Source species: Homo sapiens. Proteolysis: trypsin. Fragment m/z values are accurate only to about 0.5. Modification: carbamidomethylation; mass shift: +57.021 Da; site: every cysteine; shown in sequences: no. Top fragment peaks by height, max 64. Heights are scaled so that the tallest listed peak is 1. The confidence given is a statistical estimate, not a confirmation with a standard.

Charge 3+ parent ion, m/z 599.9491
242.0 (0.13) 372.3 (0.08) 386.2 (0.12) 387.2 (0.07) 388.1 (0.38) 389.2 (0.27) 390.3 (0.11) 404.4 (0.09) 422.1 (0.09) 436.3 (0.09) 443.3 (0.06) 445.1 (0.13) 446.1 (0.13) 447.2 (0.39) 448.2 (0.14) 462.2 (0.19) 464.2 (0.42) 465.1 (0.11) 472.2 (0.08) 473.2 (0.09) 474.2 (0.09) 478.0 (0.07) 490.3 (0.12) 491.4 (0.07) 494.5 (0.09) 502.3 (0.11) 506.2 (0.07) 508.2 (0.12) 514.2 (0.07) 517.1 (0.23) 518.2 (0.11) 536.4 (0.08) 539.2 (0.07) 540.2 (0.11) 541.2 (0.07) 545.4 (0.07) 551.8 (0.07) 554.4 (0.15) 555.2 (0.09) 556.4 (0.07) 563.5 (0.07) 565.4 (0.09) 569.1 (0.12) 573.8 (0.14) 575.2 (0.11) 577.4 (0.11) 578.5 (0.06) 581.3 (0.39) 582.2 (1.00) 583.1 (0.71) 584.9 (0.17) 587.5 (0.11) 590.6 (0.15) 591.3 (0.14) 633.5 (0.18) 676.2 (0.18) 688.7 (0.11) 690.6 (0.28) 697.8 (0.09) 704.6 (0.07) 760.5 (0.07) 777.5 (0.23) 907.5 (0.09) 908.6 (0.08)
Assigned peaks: -
Rank 1: no peptide assigned
Observed mass: 1796.825 Da